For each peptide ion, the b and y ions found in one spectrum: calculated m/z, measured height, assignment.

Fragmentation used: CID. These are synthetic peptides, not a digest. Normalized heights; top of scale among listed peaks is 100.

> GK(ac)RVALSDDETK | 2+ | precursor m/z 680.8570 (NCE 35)
228.1343 4 b(2)
248.1605 29 y(2)
347.6481 1 y(6)^2
377.2031 16 y(3)
377.7321 2 b(7)^2
384.2354 10 b(3)
404.1902 2 y(7)^2
483.3038 7 b(4)
492.2300 54 y(4)
492.7591 14 b(9)^2
554.3409 18 b(5)
557.2804 4 b(10)^2
567.2935 5 y(10)^2
607.2570 12 y(5)
607.8042 3 b(11)^2
652.3463 7 y(11)^2
667.4250 32 b(6)
694.2890 17 y(6)
754.4570 10 b(7)
807.3730 12 y(7)
869.4839 93 b(8)
878.4102 9 y(8)
977.4786 10 y(9)
984.5109 79 b(9)
1113.5535 100 b(10)
1133.5797 2 y(10)
1214.6012 36 b(11)

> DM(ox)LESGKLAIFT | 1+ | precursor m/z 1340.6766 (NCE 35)
505.1963 5 b(4)
592.2283 5 b(5)
649.2498 4 b(6)
692.4341 3 y(6)
749.4556 4 y(7)
777.3447 8 b(7)
836.4876 10 y(8)
890.4288 32 b(8)
961.4659 37 b(9)
965.5302 4 y(9)
1074.5499 100 b(10)
1078.6143 4 y(10)
1221.6184 85 b(11)
1225.6497 30 y(11)

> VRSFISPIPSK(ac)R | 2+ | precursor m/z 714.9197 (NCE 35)
256.1768 10 b(2)
343.2088 4 b(3)
345.2245 4 y(2)
370.2267 12 y(6)^2
394.2267 3 b(7)^2
413.7427 5 y(7)^2
432.2565 5 y(3)
450.7687 1 b(8)^2
470.2847 3 y(8)^2
490.2773 5 b(4)
499.2951 2 b(9)^2
529.3093 49 y(4)
543.8190 100 y(9)^2
587.3350 6 y(10)^2
603.3613 10 b(5)
627.8639 5 b(11)^2
642.3933 5 y(5)
665.3855 9 y(11)^2
690.3933 16 b(6)
739.4461 51 y(6)
787.4461 3 b(7)
826.4781 65 y(7)
900.5302 81 b(8)
939.5622 22 y(8)
997.5829 3 b(9)
1084.6150 5 b(10)
1086.6306 18 y(9)
1173.6626 56 y(10)
1254.7205 32 b(11)

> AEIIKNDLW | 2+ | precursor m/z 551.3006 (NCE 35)
201.0870 12 b(2)
205.0972 35 y(1)
314.1711 14 b(3)
318.1812 2 y(2)
427.2551 11 b(4)
449.2556 4 b(8)^2
451.2607 17 y(7)^2
675.3461 21 y(5)
784.4199 4 b(7)
788.4301 26 y(6)
897.5040 100 b(8)
901.5142 25 y(7)

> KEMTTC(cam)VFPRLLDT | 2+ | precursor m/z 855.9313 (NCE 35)
258.1448 1 b(2)
389.1853 3 b(3)
425.6935 1 b(7)^2
431.2451 1 y(7)^2
461.2606 1 y(4)
480.7793 2 y(8)^2
490.2330 3 b(4)
499.2277 2 b(8)^2
547.7541 1 b(9)^2
560.7946 1 y(9)^2
591.2807 3 b(5)
611.3184 3 y(10)^2
617.3617 7 y(5)
625.8046 7 b(10)^2
661.8423 3 y(11)^2
682.3467 9 b(11)^2
714.4145 40 y(6)
727.3625 4 y(12)^2
738.8887 15 b(12)^2
751.3113 7 b(6)
791.8839 7 y(13)^2
796.4022 100 b(13)^2
861.4828 12 y(7)
960.5513 12 y(8)
997.4482 20 b(8)
1094.5009 5 b(9)
1120.5819 15 y(9)
1221.6296 13 y(10)
1250.6021 3 b(10)
1322.6772 11 y(11)
1363.6860 2 b(11)
1453.7178 9 y(12)
1582.7604 8 y(13)

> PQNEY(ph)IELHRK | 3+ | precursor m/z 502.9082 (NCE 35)
147.1128 2 y(1)
220.6400 8 y(3)^2
226.1186 19 b(2)
277.1821 27 y(4)^2
303.2139 10 y(2)
340.1616 4 b(3)
341.7034 6 y(5)^2
398.2454 3 y(6)^2
440.2728 22 y(3)
469.2041 9 b(4)
519.7603 9 y(7)^2
553.3569 13 y(4)
584.2816 8 y(8)^2
602.7554 4 b(9)^2
641.3030 100 y(9)^2
680.8059 13 b(10)^2
682.3995 9 y(5)
705.3323 10 y(10)^2
712.2338 14 b(5)
795.4835 2 y(6)
825.3179 7 b(6)
954.3605 14 b(7)
1067.4445 3 b(8)

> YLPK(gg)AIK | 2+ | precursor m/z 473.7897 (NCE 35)
147.1128 1 y(1)
260.1969 2 y(2)
277.1547 30 b(2)
331.2340 1 y(3)
335.7159 68 y(5)^2
392.2580 2 y(6)^2
573.3719 1 y(4)
670.4246 100 y(5)
687.3824 1 b(5)
800.4665 3 b(6)

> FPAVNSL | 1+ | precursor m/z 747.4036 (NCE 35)
219.1339 4 y(2)
245.1284 20 b(2)
316.1656 51 b(3)
333.1768 9 y(3)
415.2340 100 b(4)
432.2453 12 y(4)
503.2824 6 y(5)
529.2769 95 b(5)
600.3351 43 y(6)
616.3090 84 b(6)

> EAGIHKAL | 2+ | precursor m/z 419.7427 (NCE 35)
132.1019 11 y(1)
201.0870 11 b(2)
203.1390 20 y(2)
234.6501 6 y(4)^2
254.6293 2 b(5)^2
258.1085 6 b(3)
291.1921 3 y(5)^2
318.6768 1 b(6)^2
319.7029 40 y(6)^2
331.2340 67 y(3)
354.1954 54 b(7)^2
355.2214 64 y(7)^2
371.1925 11 b(4)
468.2929 100 y(4)
508.2514 17 b(5)
581.3770 6 y(5)
636.3464 14 b(6)
638.3984 42 y(6)
707.3835 22 b(7)
709.4355 1 y(7)

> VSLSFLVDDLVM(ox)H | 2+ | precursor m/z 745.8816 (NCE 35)
303.1122 18 y(2)
387.2238 7 b(4)
402.1806 22 y(3)
515.2646 16 y(4)
534.2922 8 b(5)
552.7733 3 y(9)^2
596.2894 5 y(10)^2
630.2916 41 y(5)
647.3763 23 b(6)
652.8314 22 y(11)^2
696.3474 9 y(12)^2
844.3869 100 y(7)
861.4716 11 b(8)
957.4710 71 y(8)
976.4986 9 b(9)
1089.5826 12 b(10)
1104.5394 30 y(9)
1188.6511 8 b(11)
1191.5714 26 y(10)
1304.6555 3 y(11)
1335.6865 3 b(12)

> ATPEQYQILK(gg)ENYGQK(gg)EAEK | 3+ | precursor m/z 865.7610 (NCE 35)
776.3735 29 y(11)^2
832.9155 43 y(12)^2
889.4576 14 y(13)^2
903.4531 29 y(7)
953.4869 29 y(14)^2
1035.0186 57 y(15)^2
1099.0479 14 y(16)^2
1163.5691 29 y(17)^2
1212.0955 100 y(18)^2